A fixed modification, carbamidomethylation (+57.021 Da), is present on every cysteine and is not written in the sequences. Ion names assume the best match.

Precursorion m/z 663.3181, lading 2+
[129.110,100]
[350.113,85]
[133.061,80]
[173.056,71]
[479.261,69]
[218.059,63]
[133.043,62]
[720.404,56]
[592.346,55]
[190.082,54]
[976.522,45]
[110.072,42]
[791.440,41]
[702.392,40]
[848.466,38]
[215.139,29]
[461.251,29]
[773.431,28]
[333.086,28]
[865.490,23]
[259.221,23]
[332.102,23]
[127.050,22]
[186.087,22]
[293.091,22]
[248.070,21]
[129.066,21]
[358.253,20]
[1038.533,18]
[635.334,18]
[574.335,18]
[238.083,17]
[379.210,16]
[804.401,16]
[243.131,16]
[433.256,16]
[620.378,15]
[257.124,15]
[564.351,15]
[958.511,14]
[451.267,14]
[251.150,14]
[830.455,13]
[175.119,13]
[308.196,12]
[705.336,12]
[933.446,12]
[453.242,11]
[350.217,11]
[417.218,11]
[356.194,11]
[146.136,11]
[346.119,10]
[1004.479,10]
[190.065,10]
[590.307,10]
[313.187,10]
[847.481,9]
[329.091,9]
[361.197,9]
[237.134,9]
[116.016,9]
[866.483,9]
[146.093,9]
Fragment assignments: y3 at 350.113, y1 at 133.061, y2-NH3 at 173.056, b4 at 479.261, internal CG at 218.059, immonium C(cam) at 133.043, b6 at 720.404, b5 at 592.346, y2 at 190.082, b9 at 976.522, immonium H at 110.072, b7 at 791.440, b6-H2O at 702.392, b8 at 848.466, a2 at 215.139, b4-H2O at 461.251, b7-H2O at 773.431, y3-NH3 at 333.086, y3-H2O at 332.102, internal GQ at 186.087, internal AG at 129.066, b5-H2O at 574.335, internal HIQ at 379.210, b2 at 243.131, internal QAG at 257.124, a5 at 564.351, b9-H2O at 958.511, a4 at 451.267, internal HI at 251.150, b8-H2O at 830.455, internal IVH at 350.217, internal GQC at 346.119, internal CG-CO at 190.065, internal IQA at 313.187, internal VH at 237.134
Candidate peptides:
1) EIVHIQAGQCGN | 50%
2) EIVHLQAGQCGN | 50%
Leucine and isoleucine cannot be told apart here.

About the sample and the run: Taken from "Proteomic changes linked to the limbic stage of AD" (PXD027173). The biological material was derived from Homo sapiens. Experimental condition: material: brain tissue, entorhinal cortex; clinical group: Alzheimer's disease (Braak stage III-IV); extract: NAS-d3 chemical acetylation, unenriched peptides (global proteome and acetylome). Proteolysis was carried out with trypsin. These are HCD spectra acquired on Q Exactive HF.